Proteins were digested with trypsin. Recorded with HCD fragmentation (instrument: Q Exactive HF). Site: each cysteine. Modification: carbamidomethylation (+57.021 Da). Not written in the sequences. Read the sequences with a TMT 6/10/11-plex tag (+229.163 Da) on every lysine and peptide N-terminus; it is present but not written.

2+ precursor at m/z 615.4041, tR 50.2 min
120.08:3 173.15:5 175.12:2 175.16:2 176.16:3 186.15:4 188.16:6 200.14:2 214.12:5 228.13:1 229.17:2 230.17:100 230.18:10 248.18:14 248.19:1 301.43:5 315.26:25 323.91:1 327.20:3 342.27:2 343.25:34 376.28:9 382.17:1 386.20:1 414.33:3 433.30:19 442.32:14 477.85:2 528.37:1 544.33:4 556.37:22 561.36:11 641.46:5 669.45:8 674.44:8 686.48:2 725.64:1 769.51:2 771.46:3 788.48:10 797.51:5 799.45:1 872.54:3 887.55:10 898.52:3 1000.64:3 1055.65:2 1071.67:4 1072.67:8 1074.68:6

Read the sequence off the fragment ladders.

Neutral precursor mass: 1228.794 Da, from m/z 615.4041 at charge 2+.

The y-ion series, read from the C-terminus, with a start of 19.018 (water plus a proton):
y1 376.28: +357.26 = K(+229.16)
y2 433.30: +57.02 = G
y3 561.36: +128.06 = Q
y4 674.44: +113.08 = L/I
y5 788.48: +114.04 = N
y6 887.55: +99.07 = V
Subtracting the last y ion from MH+: 342.25 = L/I with the terminal +229.16

b ladder, starting at 1.007 for a proton, read from the N-terminus:
b1 343.25: +342.24 = L/I with the terminal +229.16
b2 442.32: +99.07 = V
b3 556.37: +114.05 = N
b4 669.45: +113.08 = L/I
b5 797.51: +128.06 = Q
Final b -> MH+ less water: 414.28 = perhaps G + K(+229.16) (order unknown)

Record: peptide IVNLQGK, matched; mass 1228.791 Da, calculated. Caveat: nothing in these steps tells L from I.

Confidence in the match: near certain, 99%
Peak annotations: 200.14 is int(NL-CO), 214.12 is int(VN), 228.13 is int(NL), 230.17 is cleaved tag, 315.26 is a1, 327.20 is int(VNL), 343.25 is b1, 376.28 is y1, 414.33 is a2, 433.30 is y2, 442.32 is b2, 528.37 is a3, 544.33 is y3-NH3, 556.37 is b3, 561.36 is y3, 641.46 is a4, 669.45 is b4, 674.44 is y4, 769.51 is a5, 771.46 is y5-NH3, 788.48 is y5, 797.51 is b5, 887.55 is y6